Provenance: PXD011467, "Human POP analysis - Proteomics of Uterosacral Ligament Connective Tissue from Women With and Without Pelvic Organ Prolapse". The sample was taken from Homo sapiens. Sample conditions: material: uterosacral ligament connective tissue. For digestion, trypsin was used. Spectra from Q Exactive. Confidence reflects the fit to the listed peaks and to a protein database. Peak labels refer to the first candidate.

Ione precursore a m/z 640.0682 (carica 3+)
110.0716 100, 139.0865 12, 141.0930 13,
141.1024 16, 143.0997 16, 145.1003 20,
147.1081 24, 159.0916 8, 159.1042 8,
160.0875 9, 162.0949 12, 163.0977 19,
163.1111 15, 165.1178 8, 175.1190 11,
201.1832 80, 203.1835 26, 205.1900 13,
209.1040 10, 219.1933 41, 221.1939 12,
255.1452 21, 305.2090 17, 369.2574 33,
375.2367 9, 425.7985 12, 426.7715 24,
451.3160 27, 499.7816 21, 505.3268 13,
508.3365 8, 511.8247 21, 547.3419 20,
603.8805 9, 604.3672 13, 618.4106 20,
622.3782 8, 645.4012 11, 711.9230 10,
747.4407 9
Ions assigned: [(451.3160, "y1+"), (369.2574, "b1++"), (426.7715, "b2++"), (547.3419, "b4++"), (604.3672, "b5++"), (305.2090, "tag ion")]
ID: [+304.2054]-K[+304.2054]DLQNFLK[+304.2054]
Assignment confidence: 90%
Formula: C67[13C]21H148N21[15N]3O22; Precursor error: +0.6 ppm; Intensity explained: 17%; Bond coverage: 5 of 7; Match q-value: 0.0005; Taxon: Homo sapiens; Observed mass: 1917.183 Da; Order not fixed by the main ion series: L3-Q4, F6-L7